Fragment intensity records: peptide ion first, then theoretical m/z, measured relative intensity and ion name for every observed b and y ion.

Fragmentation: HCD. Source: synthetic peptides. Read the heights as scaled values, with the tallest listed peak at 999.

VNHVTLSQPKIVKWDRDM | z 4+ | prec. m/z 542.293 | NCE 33
150.058 110 y1
214.119 490 b2
351.178 290 b3
361.650 80 y5²⁺
376.208 30 b7²⁺
421.186 100 y3
425.697 70 y6²⁺
429.901 110 y10³⁺
440.238 20 b8²⁺
450.246 130 b4
482.293 40 b13³⁺
488.764 70 b9²⁺
501.598 290 y12³⁺
531.774 90 y8²⁺
536.213 320 y4
551.294 140 b5
552.812 190 b10²⁺
572.975 110 y14³⁺
595.821 120 y9²⁺
605.998 50 y15³⁺
609.354 40 b11²⁺
644.348 709 y10²⁺
651.684 250 y16³⁺
664.378 100 b6
689.698 50 y17³⁺
708.377 280 y11²⁺
722.293 400 y5
722.935 70 b13²⁺
751.410 80 b7
751.893 999 y12²⁺
808.435 519 y13²⁺
850.388 170 y6
858.959 190 y14²⁺
879.468 40 b8
908.493 80 y15²⁺
949.456 170 y7
1062.540 220 y8
1190.635 150 y9
1287.688 50 y10

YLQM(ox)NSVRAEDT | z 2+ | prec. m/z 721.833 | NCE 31
120.066 220 y1
235.092 290 y2
277.155 529 b2
364.135 40 y3
389.190 50 y7²⁺
405.213 360 b3
435.172 30 y4
504.750 80 b8²⁺
519.730 20 y9²⁺
540.269 60 b9²⁺
552.249 100 b4
583.759 200 y10²⁺
591.273 719 y5
604.790 40 b10²⁺
640.301 80 y11²⁺
662.304 40 b11²⁺
666.292 30 b5
690.342 440 y6
753.324 30 b6
777.374 569 y7
852.392 20 b7
891.417 999 y8
1008.493 90 b8
1038.452 809 y9
1079.530 40 b9
1166.511 430 y10
1208.573 50 b10
1279.595 40 y11

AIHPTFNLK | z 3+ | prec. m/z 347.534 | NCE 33
147.113 549 y1
161.597 20 b3²⁺
185.128 30 b2
260.197 330 y2
322.187 569 b3
360.208 90 y6²⁺
374.240 380 y3
391.203 40 b7²⁺
428.737 140 y7²⁺
520.288 100 b5
521.308 340 y4
622.356 270 y5
667.356 20 b6
719.409 999 y6

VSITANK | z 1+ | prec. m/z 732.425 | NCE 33
147.113 300 y1
187.108 220 b2
261.156 999 y2
300.192 110 b3
332.193 679 y3
401.239 300 b4
433.241 989 y4
472.277 160 b5
546.325 310 y5
633.357 280 y6

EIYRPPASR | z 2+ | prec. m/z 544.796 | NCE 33
175.119 378 y1
243.134 134 b2
262.151 24 y2
264.150 146 y5²⁺
342.201 37 y6²⁺
406.197 24 b3
423.733 49 y7²⁺
430.241 85 y4
480.275 305 y8²⁺
527.294 999 y5
562.298 268 b4
827.441 85 b7
914.473 134 b8

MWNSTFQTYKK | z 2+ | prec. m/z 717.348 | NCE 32
147.113 110 y1
275.208 120 y2
318.127 609 b2
432.170 160 b3
438.271 100 y3
501.766 40 y8²⁺
519.202 30 b4
539.319 190 y4
558.788 70 y9²⁺
620.250 30 b5
651.828 140 y10²⁺
667.377 90 y5
814.446 260 y6
915.493 200 y7
1002.525 480 y8
1116.568 999 y9
1302.648 120 y10

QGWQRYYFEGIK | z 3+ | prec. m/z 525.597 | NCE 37
147.113 999 y1
186.087 60 b2
260.197 160 y2
317.218 539 y3
372.167 80 b3
446.261 260 y4
538.282 280 y8²⁺
593.329 529 y5
602.311 350 y9²⁺
656.326 10 b5
695.351 120 y10²⁺
714.838 50 b11²⁺
723.862 120 y11²⁺
756.393 160 y6
919.456 70 y7

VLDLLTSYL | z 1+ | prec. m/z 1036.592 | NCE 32
213.160 160 b2
295.165 110 y2
328.187 999 b3
382.197 20 y3
441.271 470 b4
554.355 110 b5
596.329 10 y5
655.403 40 b6
742.435 20 b7

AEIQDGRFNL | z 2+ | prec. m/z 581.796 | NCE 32
132.102 20 y1
201.087 699 b2
246.145 30 y2
314.171 70 b3
425.214 50 y7²⁺
481.756 30 y8²⁺
606.336 500 y5
721.363 919 y6
770.379 60 b7
849.421 999 y7
917.448 30 b8
962.505 460 y8
1031.490 30 b9

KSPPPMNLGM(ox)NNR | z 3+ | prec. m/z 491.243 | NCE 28
157.097 20 b3²⁺
175.119 180 y1
216.134 90 b2
254.150 110 b5²⁺
289.162 20 y2
304.134 60 y5²⁺
313.187 80 b3
360.677 140 y6²⁺
376.692 60 b7²⁺
403.205 140 y3
410.240 390 b4
417.698 30 y7²⁺
433.234 60 b8²⁺
461.744 30 b9²⁺
507.293 90 b5
531.745 40 y9²⁺
550.240 180 y4
580.271 110 y10²⁺
607.262 999 y5
628.797 70 y11²⁺
638.333 240 b6
720.346 200 y6
752.376 330 b7
834.389 180 y7

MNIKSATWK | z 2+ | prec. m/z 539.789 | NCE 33
147.113 599 y1
246.091 999 b2
333.192 260 y2
359.175 120 b3
360.706 50 y6²⁺
417.248 80 y7²⁺
434.240 160 y3
474.269 270 y8²⁺
487.270 40 b4
505.277 110 y4
574.302 170 b5
592.309 599 y5
645.339 30 b6
720.404 699 y6
746.387 80 b7
833.488 360 y7
947.531 190 y8

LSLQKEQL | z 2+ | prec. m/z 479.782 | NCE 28
132.102 856 y1
201.123 714 b2
260.160 57 y2
379.724 314 y6²⁺
389.203 57 y3
414.235 314 b7²⁺
423.240 57 y7²⁺
442.266 114 b4
517.298 571 y4
570.361 57 b5
645.357 628 y5
699.404 171 b6
758.441 771 y6
827.462 628 b7
845.473 999 y7

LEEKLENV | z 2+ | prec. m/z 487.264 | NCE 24
118.086 130 y1
232.129 160 y2
243.134 639 b2
361.172 20 y3
372.177 50 b3
428.724 170 b7²⁺
430.722 20 y7²⁺
474.256 30 y4
500.271 70 b4
602.351 110 y5
613.356 50 b5
731.393 999 y6
742.398 210 b6
856.441 240 b7
860.436 420 y7

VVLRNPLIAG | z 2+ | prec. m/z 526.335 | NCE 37
147.076 260 y2
199.144 110 b2
260.160 40 y3
291.690 120 b5²⁺
340.216 170 b6²⁺
396.758 10 b7²⁺
453.300 40 b8²⁺
468.329 90 b4
582.372 999 b5
679.425 60 b6
740.441 20 y7
792.509 899 b7
853.525 120 y8
905.593 190 b8
952.594 20 y9